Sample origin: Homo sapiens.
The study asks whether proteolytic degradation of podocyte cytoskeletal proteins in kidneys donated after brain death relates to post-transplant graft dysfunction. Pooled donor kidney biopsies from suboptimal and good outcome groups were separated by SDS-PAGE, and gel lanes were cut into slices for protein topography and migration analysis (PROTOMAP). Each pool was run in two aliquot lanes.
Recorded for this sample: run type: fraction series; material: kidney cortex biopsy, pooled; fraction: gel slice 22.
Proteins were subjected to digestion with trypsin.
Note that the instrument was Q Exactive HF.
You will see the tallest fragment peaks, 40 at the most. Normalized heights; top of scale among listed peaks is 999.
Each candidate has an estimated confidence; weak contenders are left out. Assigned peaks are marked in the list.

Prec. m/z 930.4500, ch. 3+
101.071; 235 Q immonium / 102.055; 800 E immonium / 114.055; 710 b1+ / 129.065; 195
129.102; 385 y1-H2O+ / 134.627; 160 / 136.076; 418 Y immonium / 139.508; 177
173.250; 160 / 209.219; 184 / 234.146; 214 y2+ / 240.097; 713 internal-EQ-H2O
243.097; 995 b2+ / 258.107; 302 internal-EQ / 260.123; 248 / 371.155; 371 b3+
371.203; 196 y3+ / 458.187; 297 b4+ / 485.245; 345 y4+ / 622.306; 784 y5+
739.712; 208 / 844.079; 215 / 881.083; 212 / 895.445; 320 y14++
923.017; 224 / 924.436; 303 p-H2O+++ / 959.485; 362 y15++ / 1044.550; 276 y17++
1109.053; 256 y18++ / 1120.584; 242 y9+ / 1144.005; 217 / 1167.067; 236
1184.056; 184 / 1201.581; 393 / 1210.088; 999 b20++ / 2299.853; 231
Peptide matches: {"(ac)-AEQSDEAVKYYTLEEIQKHNHSK": "99%"}
Elemental formula: C121H185N33O43; Monoisotopic mass: 2788.3304 Da; Explained intensity: 75%; Source protein: Cytochrome b5 (CYB5A, P00167); Location: 2-24; Taxon: Homo sapiens; Precursor neutral mass: 2788.328 Da; Stretches of unproven order: A7-V8, Y10-E14, E15-K18, S22-K23